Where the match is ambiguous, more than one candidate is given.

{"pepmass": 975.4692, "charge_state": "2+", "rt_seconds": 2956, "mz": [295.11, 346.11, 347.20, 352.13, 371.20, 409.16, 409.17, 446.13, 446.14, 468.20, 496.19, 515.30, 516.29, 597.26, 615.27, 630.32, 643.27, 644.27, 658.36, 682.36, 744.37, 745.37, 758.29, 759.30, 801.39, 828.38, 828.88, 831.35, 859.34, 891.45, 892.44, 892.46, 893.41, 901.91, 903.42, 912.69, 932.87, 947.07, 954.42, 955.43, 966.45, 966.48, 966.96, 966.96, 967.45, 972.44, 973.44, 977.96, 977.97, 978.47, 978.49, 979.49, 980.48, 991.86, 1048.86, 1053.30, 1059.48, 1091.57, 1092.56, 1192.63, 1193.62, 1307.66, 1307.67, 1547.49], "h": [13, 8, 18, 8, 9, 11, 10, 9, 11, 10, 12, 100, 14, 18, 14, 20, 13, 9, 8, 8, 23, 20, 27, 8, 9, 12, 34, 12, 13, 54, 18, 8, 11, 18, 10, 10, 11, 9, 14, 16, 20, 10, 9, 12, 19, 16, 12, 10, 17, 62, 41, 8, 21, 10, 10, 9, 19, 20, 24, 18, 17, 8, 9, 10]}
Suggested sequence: FFGGSFDTLSFNDPATVK
Match probability: 99%
Close rivals: nothing close
Chemical formula: C91H128N20O28 | Calculated monoisotopic mass: 1948.9207 Da | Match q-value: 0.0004 | Measured neutral mass: 1948.924 Da
Peak labels:
ion	m/z
y5+	515.30
y9+	978.47
y8+	891.45
y16++	828.88
b7+	758.29
y7+	744.37
prec-H2O++	966.45
y10+	1091.57
y6+	630.32
b10+	1059.48
y8+ M+1	892.44
y3+	347.20
y17++	901.91
y11+	1192.63
y11+ M+1	1193.62
b9+	972.44
b9-H2O+	954.42
a6+	615.27
y5+ M+1	516.29
b2+	295.11
b8+	859.34
b6+	643.27
b5+	496.19
b9+ M+1	973.44
a8+	831.35
b4+	409.16
a5+	468.20
y12+	1307.67
b3+	352.13
b7+ M+1	759.30

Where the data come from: The sample is from Euglena gracilis. Conditions of this sample: strain: NIES-48; material: cells; treatment: aerobic; medium: nitrogen-free modified Cramer-Myers medium pH 3.5; extract: K-epsilon-GG ubiquitin remnant peptide enrichment; method: timsTOF HT, 60 min gradient, DDA. Enzymatic digestion was performed using trypsin. The fragment scans are low resolution (about ±0.5 m/z).